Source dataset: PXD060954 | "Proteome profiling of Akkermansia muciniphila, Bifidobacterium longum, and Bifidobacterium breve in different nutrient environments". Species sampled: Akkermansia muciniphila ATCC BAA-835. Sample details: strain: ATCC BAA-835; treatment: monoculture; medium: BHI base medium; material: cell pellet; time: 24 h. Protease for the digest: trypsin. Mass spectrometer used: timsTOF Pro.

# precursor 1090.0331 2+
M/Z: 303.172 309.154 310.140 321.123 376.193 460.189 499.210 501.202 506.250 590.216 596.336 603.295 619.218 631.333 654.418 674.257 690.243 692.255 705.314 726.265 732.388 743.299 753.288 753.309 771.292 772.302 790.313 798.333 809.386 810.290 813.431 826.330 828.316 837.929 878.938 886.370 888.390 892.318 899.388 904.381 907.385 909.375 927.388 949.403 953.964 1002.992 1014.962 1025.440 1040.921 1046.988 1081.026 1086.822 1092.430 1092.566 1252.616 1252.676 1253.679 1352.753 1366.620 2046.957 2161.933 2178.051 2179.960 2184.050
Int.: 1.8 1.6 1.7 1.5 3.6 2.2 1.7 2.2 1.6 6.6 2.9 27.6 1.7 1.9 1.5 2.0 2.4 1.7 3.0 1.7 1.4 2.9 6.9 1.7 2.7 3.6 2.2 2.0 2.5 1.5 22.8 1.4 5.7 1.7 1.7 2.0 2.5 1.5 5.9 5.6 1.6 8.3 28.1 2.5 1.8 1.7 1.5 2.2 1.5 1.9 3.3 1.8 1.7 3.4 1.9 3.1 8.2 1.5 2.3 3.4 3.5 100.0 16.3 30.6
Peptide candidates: {"SSTC(cam)ATYGVPTQIPIPETEK": "good"}
Mods: carbamidomethylation on C4
Chemical formula: C94H151N23O34S
Theoretical neutral mass: 2178.0515 Da
Source protein: UDP-glucose 4-epimerase (Amuc_1125, B2UR66)
Neutral mass: 2178.052 Da
Peptide ends: one end was not made by the enzyme
Order not fixed by the main ion series: T3-Y7, P10-I13, P14-I15, E17-K20
Fragment matches:
mz,ion
506.250,y4
590.216,b6-H2O
603.295,y5
743.299,a7
753.288,b7-H2O
771.292,b7
813.431,y7
828.316,b8
899.388,a9
909.375,b9-H2O
927.388,b9
1002.992,y18(2+)
1081.026,prec-H2O(2+)
1252.676,y11
1366.620,b13